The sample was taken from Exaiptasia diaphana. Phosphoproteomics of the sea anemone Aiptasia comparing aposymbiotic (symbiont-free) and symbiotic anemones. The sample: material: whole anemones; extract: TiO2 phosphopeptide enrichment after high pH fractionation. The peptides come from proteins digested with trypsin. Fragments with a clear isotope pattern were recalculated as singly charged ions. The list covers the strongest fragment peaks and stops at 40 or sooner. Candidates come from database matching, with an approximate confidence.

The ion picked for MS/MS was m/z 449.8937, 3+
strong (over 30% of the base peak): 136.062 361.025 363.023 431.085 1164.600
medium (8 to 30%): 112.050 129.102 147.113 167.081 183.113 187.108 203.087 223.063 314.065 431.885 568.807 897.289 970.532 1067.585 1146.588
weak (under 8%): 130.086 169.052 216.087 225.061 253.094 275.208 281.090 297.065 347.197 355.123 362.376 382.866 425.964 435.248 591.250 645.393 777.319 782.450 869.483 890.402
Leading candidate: LS[+79.9663]PTSHADALKK
Reliability: very strong, 99%
Chemical formula: C55H95N16O21P
Bonds covered: 7 of 11
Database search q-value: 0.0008
Source protein: Uncharacterized protein (A0A913XYK4)
Protein positions: 204-215
Species: Exaiptasia diaphana
Observed mass: 1346.659 Da
Fragment assignments:
129.10: y1-H2O
130.09: y1-NH3
147.11: y1
183.11: b2-H3PO4
253.09: a2
275.21: y2
281.09: b2
435.25: y8++
568.81: y11-H3PO4++
645.39: y6
782.45: y7
869.48: y8
970.53: y9
1067.59: y10